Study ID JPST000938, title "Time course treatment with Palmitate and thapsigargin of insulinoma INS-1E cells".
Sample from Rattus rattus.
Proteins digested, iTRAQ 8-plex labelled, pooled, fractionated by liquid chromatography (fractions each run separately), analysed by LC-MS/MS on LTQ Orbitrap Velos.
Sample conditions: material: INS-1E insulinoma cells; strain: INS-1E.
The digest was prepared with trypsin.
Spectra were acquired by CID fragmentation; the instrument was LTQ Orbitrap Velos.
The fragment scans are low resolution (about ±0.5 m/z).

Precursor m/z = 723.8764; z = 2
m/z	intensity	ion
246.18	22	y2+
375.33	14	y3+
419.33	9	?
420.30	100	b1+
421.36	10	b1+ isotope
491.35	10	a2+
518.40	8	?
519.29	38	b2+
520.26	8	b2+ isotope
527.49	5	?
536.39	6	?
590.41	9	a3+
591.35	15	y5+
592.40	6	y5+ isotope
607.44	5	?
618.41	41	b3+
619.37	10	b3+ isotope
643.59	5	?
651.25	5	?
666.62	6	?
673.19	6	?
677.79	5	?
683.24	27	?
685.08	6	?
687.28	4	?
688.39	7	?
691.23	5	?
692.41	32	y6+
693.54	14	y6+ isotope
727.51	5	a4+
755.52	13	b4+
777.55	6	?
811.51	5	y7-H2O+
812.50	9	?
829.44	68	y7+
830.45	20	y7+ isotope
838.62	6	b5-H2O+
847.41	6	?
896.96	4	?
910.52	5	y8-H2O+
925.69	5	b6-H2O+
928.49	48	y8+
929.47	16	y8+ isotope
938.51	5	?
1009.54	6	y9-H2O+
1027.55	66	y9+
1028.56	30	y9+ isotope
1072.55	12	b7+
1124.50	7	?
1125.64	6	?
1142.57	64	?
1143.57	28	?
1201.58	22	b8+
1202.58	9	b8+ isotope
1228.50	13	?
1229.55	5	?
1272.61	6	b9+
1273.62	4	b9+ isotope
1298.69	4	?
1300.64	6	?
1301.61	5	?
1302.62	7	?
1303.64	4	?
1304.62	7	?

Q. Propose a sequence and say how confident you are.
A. (itraq8)-DVVHTSEEAR
Match confidence: high

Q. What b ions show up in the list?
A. b1, b2, b3, b4, b7, b8 and b9.

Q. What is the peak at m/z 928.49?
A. Peak at m/z 928.49, assigned y8+: the last 8 residues (VHTSEEAR), charge 1+.

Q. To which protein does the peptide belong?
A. Exportin-T (Xpot, A0A8I5ZT11, Rattus norvegicus), residues 157 to 166.